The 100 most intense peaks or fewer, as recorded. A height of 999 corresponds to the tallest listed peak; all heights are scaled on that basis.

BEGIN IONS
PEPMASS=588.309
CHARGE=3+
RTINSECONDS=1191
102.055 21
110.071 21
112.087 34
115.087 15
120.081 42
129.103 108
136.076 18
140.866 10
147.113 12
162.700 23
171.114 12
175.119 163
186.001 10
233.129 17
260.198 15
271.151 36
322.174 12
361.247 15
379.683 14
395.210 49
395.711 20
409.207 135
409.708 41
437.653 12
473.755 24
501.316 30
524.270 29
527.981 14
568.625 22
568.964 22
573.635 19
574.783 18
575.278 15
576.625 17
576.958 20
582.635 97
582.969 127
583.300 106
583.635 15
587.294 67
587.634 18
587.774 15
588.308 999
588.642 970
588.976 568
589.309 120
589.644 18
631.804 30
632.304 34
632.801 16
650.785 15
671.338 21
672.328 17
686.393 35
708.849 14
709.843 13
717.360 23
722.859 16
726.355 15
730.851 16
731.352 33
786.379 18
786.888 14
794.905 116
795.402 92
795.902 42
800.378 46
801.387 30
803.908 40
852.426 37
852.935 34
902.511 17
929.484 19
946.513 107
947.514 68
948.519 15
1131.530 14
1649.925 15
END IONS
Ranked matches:
1. RGGNRFEPYANPTKR (0.99)
Formula: C76H119N27O22; Theoretical neutral mass: 1761.9023 Da; Share of listed intensity explained: 83%; Cleavages seen: 8 of 14; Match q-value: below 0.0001; Source protein: Heterogeneous nuclear ribonucleoprotein M (HNRNPM, P52272); Residues whose order the peaks leave open: N4-E7, P8-Y9, P12-T13
Matched peaks: [(175.12, "y1 +R"), (501.32, "y4 +PTK"), (686.39, "y6 +AN"), (946.51, "y8 +PY"), (473.76, "y8(2+)"), (803.91, "y14(2+)"), (271.15, "b3 +RGG"), (409.21, "b7(2+)"), (574.78, "b10(2+) +PYA"), (631.80, "b11(2+) +N"), (730.85, "b13(2+) +PT"), (794.91, "b14(2+) +K"), (929.48, "y8-17"), (524.27, "b5-17"), (671.34, "b6-17"), (800.38, "b7-17"), (1131.53, "b10-17"), (786.38, "b14-17(2+)"), (582.64, "prec-17(3+)"), (588.31, "prec(3+)"), (102.06, "immonium E"), (112.09, "immonium R-17"), (120.08, "immonium F"), (136.08, "immonium Y"), (409.71, "b7(2+) iso1"), (582.97, "prec-17(3+) iso1"), (583.30, "prec-17(3+) iso2"), (583.64, "prec-17(3+) iso3"), (588.64, "prec(3+) iso1"), (588.98, "prec(3+) iso2"), (589.31, "prec(3+) iso3"), (632.30, "b11(2+) iso1"), (632.80, "b11(2+) iso2"), (786.89, "b14-17(2+) iso1"), (795.40, "b14(2+) iso1"), (795.90, "b14(2+) iso2"), (801.39, "b7-17 iso1"), (947.51, "y8 iso1"), (948.52, "y8 iso2")]

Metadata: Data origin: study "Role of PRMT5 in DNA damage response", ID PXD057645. organism=Homo sapiens. The study examines PRMT5, a symmetric arginine dimethyltransferase, and its interacting nuclear and mitochondrial proteins in human cells, and evaluates arginine methylation of these partners. The peptides come from proteins digested with trypsin. Mass spectrometer: Orbitrap Exploris 240. Fragmentation method: HCD.